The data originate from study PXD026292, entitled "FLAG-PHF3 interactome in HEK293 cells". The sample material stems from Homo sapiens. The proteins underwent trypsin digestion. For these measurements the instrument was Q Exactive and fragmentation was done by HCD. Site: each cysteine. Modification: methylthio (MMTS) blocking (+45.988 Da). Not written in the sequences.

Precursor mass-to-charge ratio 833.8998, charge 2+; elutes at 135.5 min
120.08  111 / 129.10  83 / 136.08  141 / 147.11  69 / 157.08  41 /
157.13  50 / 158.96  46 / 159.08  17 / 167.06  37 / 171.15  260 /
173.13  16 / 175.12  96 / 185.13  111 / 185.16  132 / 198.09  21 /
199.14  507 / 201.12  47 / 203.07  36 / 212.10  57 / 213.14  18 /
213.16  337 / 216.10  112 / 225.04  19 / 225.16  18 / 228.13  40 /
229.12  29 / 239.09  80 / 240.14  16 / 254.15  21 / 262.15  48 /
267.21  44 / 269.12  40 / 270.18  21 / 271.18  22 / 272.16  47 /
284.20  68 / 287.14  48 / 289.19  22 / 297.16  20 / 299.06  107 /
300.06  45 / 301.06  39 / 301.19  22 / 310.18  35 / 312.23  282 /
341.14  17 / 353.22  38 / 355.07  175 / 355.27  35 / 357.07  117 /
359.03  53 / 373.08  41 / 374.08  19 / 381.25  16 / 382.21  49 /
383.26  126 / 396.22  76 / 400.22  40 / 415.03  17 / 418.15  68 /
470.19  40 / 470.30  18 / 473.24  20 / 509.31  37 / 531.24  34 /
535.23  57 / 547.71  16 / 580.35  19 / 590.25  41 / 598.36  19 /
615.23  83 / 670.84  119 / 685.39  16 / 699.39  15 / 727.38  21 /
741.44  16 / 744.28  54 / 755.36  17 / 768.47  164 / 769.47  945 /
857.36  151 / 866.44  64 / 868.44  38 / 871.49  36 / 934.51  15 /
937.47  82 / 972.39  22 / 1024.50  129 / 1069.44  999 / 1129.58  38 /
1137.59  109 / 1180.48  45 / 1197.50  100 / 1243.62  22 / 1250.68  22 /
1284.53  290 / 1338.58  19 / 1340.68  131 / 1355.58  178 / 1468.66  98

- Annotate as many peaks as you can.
  y1 +R (175.12), y2 +S (262.15), y5 +CGF (615.23), y6 +E (744.28), y7 +L (857.36), y8 +D (972.39), y9 +P (1069.44), y9++ (535.23), y10 +Q (1197.50), y11 +S (1284.53), y12 +A (1355.58), y13 +L (1468.66), b2 +VV (199.14), b3 +L (312.23), b4 +A (383.26), b5 +S (470.30), b6 +Q (598.36), y10-NH3 (1180.48), y10-H2O++ (590.25), b6-H2O (580.35), a2 (171.15), a4 (355.27), internal LA-CO (157.13), internal AS (159.08), internal LA (185.13), internal VL-CO (185.16), internal SQ-H2O (198.09), internal DL-CO (201.12), internal VL (213.16), internal SQ (216.10), internal DL (229.12), internal LAS-H2O (254.15), internal ASQ-H2O (269.12), internal LAS (272.16), internal VLA (284.20), internal ASQ (287.14), internal QPD (341.14), internal LASQ (400.22), imm. F (120.08)

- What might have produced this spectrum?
  VVLASQPDLECGFSR
Confidence: secure

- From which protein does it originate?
  Cleavage and polyadenylation specificity factor subunit 2 (CPSF2, Q9P2I0), residues 325 to 339.

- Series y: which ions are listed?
  y1, y2, y5, y6, y7, y8, y9, y10, y11, y12 and y13.

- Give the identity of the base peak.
  m/z: 1069.44 | Ion: y9 | Description: the last 9 residues (PDLECGFSR), charge 1+

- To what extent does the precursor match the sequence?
  Theoretical m/z 833.9000; mass error -0.2 ppm.